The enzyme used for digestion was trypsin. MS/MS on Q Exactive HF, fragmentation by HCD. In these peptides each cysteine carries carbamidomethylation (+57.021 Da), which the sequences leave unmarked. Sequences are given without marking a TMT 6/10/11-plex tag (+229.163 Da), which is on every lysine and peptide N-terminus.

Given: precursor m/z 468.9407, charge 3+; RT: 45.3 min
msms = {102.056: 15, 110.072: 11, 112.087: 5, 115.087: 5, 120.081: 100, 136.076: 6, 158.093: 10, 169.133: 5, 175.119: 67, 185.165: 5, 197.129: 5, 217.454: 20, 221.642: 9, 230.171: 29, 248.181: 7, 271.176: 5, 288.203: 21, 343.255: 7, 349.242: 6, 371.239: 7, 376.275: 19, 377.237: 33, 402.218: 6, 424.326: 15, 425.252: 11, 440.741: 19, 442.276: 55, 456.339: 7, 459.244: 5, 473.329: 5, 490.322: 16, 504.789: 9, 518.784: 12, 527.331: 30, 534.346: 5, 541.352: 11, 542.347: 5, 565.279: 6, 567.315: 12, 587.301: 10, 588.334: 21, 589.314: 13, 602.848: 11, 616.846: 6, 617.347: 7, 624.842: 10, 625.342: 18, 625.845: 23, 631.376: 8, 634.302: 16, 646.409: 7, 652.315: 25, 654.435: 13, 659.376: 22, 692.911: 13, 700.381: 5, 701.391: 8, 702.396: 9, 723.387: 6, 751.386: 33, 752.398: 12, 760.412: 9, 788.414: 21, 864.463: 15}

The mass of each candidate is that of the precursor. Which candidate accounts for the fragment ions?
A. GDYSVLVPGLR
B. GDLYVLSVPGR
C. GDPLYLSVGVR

It is A, GDYSVLVPGLR.

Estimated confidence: secure
Fragment annotation: 175.119 -> y1; 442.276 -> y4; 751.386 -> b5; 230.171 -> intact tag; 652.315 -> b4; 288.203 -> y2; 634.302 -> b4-H2O; 864.463 -> b6; 654.435 -> y6; 425.252 -> y4-NH3; 541.352 -> y5; 158.093 -> y1-NH3; 221.642 -> y4²⁺; 723.387 -> a5; 565.279 -> b3; 402.218 -> b2; 136.076 -> imm(Y); 112.087 -> imm(R-NH3); 271.176 -> y5²⁺